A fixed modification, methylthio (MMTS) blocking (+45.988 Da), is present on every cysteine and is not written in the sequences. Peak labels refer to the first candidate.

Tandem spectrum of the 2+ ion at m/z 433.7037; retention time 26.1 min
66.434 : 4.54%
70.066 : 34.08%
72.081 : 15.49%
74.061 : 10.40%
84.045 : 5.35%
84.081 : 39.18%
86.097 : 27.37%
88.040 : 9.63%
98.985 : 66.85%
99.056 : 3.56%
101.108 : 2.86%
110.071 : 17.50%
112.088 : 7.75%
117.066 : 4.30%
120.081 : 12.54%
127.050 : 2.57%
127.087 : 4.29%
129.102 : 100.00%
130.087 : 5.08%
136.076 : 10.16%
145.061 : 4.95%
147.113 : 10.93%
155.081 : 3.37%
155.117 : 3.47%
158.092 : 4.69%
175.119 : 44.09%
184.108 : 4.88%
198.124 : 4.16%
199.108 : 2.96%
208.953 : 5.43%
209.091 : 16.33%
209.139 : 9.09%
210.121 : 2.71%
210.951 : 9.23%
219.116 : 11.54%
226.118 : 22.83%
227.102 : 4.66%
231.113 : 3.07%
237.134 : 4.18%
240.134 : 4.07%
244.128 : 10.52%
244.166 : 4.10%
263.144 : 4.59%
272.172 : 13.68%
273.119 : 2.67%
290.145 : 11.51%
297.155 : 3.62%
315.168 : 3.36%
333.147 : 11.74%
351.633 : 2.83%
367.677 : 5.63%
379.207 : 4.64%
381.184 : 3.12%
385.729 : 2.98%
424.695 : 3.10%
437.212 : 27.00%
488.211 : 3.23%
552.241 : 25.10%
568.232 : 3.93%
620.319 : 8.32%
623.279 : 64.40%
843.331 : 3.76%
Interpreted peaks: imm. K-NH3 84.081; a1+ 88.040; imm. K 101.108; imm. R-NH3 112.088; imm. F 120.081; y1-NH3+ 158.092; y1+ 175.119; b2-H2O+ 226.118; b2-NH3+ 227.102; b2+ 244.128; y2-NH3+ 273.119; y2+ 290.145; b3-H2O+ 297.155; b3+ 315.168; y6-NH3++ 367.677; prec-H2O++ 424.695; y3+ 437.212; y4+ 552.241; y5+ 623.279
Top candidate: DKADFDR
How sure: 99%
Runners-up: none in contention
Modified residues: none | Calculated monoisotopic mass: 865.3930 Da | Intensity explained: 39% | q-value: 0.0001 | Source protein: D-2-hydroxyglutarate--pyruvate transhydrogenase DLD3 (DLD3, P39976) | Neutral mass: 865.393 Da | Order not shown by the fragments: D1-K2

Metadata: The sample was taken from Saccharomyces cerevisiae. Conditions of this sample: material: whole cell lysate, affinity pulldown eluate; medium: YPD; time: mid-exponential phase. Proteolytic enzyme: trypsin. These spectra were measured on Q Exactive.